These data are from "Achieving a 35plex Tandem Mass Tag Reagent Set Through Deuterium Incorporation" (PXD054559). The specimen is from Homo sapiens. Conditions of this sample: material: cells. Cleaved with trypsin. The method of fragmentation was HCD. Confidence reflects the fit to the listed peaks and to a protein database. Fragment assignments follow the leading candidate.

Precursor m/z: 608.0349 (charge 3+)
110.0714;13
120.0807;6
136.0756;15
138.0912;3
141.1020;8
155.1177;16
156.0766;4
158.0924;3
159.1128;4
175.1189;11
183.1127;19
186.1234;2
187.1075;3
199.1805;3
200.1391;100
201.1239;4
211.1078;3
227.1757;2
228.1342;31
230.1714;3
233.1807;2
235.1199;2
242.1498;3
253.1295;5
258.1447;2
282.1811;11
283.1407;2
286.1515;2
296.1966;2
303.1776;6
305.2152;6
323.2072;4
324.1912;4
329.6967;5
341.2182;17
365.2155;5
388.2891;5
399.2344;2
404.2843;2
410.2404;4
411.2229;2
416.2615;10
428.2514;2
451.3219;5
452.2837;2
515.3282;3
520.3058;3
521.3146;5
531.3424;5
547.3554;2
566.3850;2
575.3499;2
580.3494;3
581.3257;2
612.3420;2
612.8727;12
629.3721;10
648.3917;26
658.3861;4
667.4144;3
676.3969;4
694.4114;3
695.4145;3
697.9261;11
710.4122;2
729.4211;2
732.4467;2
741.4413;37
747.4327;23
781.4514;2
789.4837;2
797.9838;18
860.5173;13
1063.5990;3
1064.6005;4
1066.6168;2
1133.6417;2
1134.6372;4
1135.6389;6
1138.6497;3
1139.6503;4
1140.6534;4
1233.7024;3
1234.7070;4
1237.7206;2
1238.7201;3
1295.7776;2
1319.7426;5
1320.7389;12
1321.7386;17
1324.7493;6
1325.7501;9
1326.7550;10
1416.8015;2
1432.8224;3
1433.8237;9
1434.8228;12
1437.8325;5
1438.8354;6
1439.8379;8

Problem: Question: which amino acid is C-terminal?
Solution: It is arginine (R).

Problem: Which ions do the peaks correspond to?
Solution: 175.1189 is y1 +R, 303.1776 is y3 +GA, 416.2615 is y4 +I, 515.3282 is y5 +V, 629.3721 is y6 +N, 531.3424 is y7^2 +K(+304.21), 612.8727 is y8^2 +Y, 1295.7776 is y9 +A, 648.3917 is y9^2, 697.9261 is y10^2 +V, 741.4413 is y11^2 +S, 797.9838 is y12^2 +L, 228.1342 is b2 +NL, 341.2182 is b3 +L, 428.2514 is b4 +S, 158.0924 is y1-17, 286.1515 is y3-17, 399.2344 is y4-17, 612.3420 is y6-17, 211.1078 is b2-17, 323.2072 is b3-18, 324.1912 is b3-17, 410.2404 is b4-18, 411.2229 is b4-17, 580.3494 is b6-18, 581.3257 is b6-17, 200.1391 is a2, 159.1128 is internal SV-28, 183.1127 is internal LS-18, 187.1075 is internal SV, 199.1805 is internal LL-28, 201.1239 is internal LS, 227.1757 is internal LL, 242.1498 is internal IGA, 258.1447 is internal SVA, 547.3554 is internal K(+304.21)N, 667.4144 is internal AYK(+304.21), 710.4122 is internal YK(+304.21)N, 781.4514 is internal AYK(+304.21)N, 136.0756 is imm. Y, 305.2152 is intact tag

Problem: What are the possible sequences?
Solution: NLLSVAYK(+304.21)NVIGAR 99%

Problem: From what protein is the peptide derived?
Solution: 14-3-3 protein epsilon (YWHAE, P62258), residues 43 to 56.